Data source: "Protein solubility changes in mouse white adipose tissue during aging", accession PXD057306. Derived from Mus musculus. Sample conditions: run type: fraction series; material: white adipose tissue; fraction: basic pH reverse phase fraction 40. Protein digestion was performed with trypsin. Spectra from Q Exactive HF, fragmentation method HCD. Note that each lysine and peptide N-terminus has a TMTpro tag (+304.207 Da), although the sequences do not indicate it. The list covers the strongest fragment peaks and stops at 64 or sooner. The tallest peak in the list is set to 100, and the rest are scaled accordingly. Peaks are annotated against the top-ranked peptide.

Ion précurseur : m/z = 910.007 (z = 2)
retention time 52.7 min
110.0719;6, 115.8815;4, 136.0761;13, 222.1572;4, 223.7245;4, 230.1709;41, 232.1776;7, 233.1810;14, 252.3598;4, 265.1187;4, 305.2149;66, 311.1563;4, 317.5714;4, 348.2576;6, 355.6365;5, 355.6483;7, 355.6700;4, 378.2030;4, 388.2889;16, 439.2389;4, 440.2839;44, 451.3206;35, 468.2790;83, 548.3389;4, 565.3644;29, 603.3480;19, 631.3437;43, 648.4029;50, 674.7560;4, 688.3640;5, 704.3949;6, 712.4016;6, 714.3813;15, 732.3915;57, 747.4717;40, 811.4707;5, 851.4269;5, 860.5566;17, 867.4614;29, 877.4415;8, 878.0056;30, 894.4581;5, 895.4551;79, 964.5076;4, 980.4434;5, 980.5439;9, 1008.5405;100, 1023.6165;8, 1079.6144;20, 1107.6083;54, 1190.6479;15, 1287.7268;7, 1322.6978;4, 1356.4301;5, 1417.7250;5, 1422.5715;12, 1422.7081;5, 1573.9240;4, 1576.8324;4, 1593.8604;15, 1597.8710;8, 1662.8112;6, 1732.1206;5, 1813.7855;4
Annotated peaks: 1008.54 -> b5, 468.28 -> b1, 895.46 -> b4, 305.21 -> tag ion, 732.39 -> b3, 1107.61 -> b6, 648.40 -> y3-CH4SO, 440.28 -> a1, 631.34 -> b2, 747.47 -> y4-CH4SO, 451.32 -> y1, 878.01 -> parent-CH4SO++, 565.36 -> y2, 867.46 -> a4, 1079.61 -> a6, 603.35 -> a2, 860.56 -> y5-CH4SO, 714.38 -> b3-H2O, 1190.65 -> b7-CH4SO, 136.08 -> imm Y, 980.54 -> a5, 877.44 -> b4-H2O, 1023.62 -> y6-CH4SO, 1287.73 -> y8-CH4SO, 712.40 -> y3, 704.39 -> a3, 811.47 -> y4, 548.34 -> y2-NH3, 378.20 -> int TYL, 265.12 -> int YT
Best hit: YYTYLVM(+15.99)NK (very strong)
Formula: C73[13C]14H133N13[15N]4O22S | Theoretical neutral mass: 1817.9883 Da | Backbone bonds with an ion: 8 of 8 | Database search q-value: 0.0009 | Protein: Complement C3 (C3, P01027) | Residues: 489-497 | Species: Mus musculus | Order not shown by the fragments: none